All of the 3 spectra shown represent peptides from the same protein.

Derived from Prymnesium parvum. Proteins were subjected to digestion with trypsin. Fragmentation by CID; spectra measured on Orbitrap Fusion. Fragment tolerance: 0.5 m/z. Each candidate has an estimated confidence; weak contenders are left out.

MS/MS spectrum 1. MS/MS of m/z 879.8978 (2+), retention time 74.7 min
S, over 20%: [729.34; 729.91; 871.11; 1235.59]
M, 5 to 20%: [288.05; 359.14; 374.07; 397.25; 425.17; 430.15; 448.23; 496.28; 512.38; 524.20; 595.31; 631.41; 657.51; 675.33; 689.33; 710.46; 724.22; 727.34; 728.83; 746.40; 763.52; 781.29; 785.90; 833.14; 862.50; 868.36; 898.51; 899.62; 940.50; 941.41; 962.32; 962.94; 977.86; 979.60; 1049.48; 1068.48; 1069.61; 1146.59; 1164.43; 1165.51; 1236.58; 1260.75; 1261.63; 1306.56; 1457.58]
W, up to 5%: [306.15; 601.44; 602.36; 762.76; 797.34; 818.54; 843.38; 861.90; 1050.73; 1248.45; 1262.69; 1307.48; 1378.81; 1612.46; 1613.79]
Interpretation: FSAFAADSSEAYDHIK
Confidence: 0.99
Ion assignments: 729.34 (y6-NH3); 871.11 (precursor-H2O++); 1235.59 (y11); 1164.43 (y10); 1306.56 (y12); 1049.48 (y9); 1236.58 (y11 M+1); 746.40 (y6); 675.33 (y5); 962.32 (y8); 496.28 (a5); 524.20 (b5); 288.05 (b3-H2O); 512.38 (y4); 425.17 (a4); 595.31 (b6); 1165.51 (y10 M+1); 727.34 (y13++); 1146.59 (y10-H2O); 397.25 (y3); 762.76 (y14++); 306.15 (b3); 797.34 (b8); 1307.48 (y12 M+1)

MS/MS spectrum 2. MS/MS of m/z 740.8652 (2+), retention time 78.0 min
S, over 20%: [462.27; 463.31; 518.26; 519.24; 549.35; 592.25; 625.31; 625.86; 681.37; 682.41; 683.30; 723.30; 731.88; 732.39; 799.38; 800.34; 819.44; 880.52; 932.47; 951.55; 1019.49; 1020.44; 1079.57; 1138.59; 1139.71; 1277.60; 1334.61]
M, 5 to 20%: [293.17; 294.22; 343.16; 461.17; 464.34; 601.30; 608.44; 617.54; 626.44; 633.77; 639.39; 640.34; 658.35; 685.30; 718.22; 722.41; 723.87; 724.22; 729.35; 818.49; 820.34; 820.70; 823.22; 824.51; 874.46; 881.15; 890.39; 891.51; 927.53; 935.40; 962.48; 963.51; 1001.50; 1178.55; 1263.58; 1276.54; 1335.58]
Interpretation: GC(cam)ALQAAM(ox)LSPAFK
Confidence: 0.99
Ion assignments: 462.27 (y4); 1019.49 (b10); 731.88 (precursor-H2O++); 819.44 (b8); 1020.44 (b10 M+1); 1079.57 (y10); 549.35 (y5); 463.31 (y4 M+1); 951.55 (y9); 1334.61 (b13); 932.47 (b9); 880.52 (y8); 294.22 (y2); 820.34 (b8 M+1); 601.30 (b6); 1001.50 (b10-H2O); 1263.58 (y12); 1335.58 (b13 M+1)

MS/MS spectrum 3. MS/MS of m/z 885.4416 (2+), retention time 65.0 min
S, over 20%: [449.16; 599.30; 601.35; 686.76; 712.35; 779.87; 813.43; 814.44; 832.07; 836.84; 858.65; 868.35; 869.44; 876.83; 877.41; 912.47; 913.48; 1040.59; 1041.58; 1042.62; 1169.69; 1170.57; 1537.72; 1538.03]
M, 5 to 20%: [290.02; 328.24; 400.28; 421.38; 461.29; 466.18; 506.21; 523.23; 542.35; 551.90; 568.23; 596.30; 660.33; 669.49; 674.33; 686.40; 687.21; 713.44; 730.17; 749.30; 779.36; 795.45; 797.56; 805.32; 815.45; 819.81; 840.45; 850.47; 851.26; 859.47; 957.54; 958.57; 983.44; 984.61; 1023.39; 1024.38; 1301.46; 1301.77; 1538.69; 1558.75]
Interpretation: VLADAMEGAVTNHNISK
Confidence: 0.99
Ion assignments: 813.43 (y7); 876.83 (precursor-H2O++); 877.41 (precursor-NH3++); 779.87 (y15++); 1040.59 (y10); 912.47 (y8); 1169.69 (y11); 686.76 (y13++); 601.35 (b6); 712.35 (y6 or b7-H2O); 957.54 (b10); 840.45 (b9-H2O); 983.44 (y9); 795.45 (y7-H2O); 461.29 (y4)

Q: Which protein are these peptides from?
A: Heat shock protein 70 (AB1Y20_014530, A0AB34IAS9).

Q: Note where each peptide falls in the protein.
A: VLADAMEGAVTNHNISK (318-334), GCALQAAMLSPAFK (377-390), FSAFAADSSEAYDHIK (730-745).

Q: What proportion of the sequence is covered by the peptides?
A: Residues covered: 47; residues in the protein: 851; coverage: 6%.